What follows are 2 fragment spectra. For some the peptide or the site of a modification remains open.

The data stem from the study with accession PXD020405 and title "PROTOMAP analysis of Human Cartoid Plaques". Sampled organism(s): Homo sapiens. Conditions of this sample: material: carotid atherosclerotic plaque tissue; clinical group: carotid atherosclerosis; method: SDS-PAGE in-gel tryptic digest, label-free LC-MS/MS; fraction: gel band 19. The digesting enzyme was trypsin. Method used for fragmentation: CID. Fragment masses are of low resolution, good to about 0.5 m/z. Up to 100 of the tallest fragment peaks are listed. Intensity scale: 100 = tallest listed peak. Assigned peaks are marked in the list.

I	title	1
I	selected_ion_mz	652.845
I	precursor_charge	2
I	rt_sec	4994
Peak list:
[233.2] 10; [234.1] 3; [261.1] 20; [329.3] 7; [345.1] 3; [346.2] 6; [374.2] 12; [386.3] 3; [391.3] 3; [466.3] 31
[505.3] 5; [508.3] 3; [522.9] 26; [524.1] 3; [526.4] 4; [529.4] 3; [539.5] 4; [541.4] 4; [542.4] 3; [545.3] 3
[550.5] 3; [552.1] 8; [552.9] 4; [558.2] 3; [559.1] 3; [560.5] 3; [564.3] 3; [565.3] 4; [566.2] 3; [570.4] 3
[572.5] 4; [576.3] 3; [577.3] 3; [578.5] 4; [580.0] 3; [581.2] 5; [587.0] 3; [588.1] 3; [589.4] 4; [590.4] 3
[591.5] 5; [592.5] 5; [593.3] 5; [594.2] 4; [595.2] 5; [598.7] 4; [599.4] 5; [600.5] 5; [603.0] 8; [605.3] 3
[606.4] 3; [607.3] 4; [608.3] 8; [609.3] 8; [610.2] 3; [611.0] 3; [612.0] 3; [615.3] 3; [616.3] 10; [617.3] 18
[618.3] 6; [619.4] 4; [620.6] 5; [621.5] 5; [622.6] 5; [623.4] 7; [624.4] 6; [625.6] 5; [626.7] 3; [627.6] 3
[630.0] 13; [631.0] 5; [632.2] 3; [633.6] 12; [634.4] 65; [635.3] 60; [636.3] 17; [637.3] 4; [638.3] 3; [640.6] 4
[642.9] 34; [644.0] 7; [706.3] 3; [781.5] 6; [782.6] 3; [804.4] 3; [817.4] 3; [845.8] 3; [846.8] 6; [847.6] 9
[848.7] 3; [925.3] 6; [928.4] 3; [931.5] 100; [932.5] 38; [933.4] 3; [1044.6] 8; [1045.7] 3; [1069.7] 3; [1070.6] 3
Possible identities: not identified
Precursor neutral mass: 1303.675 Da

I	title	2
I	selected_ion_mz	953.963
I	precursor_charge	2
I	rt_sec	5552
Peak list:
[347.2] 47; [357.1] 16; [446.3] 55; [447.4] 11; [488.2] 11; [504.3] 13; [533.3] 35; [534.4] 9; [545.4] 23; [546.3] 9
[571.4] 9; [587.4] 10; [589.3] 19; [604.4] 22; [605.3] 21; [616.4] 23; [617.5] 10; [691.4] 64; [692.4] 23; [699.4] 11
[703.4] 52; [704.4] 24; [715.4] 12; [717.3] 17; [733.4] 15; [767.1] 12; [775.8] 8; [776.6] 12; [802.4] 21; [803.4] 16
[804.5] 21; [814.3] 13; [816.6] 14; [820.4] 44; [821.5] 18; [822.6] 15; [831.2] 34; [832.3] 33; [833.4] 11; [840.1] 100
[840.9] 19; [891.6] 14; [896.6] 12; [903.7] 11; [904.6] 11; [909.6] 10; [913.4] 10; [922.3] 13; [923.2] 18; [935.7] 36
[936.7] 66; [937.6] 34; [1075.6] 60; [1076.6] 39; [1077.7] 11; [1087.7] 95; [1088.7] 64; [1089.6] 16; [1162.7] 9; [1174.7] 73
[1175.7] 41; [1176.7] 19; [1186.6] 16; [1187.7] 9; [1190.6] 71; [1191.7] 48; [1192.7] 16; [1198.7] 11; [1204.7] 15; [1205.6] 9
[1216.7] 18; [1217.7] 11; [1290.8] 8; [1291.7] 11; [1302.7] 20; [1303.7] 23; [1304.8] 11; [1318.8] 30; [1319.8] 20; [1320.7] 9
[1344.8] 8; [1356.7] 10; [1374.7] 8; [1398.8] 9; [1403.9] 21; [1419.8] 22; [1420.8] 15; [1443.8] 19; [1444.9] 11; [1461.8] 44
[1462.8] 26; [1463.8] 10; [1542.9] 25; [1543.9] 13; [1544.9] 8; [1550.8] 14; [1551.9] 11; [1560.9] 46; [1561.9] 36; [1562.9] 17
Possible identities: unknown
Precursor neutral mass: 1905.911 Da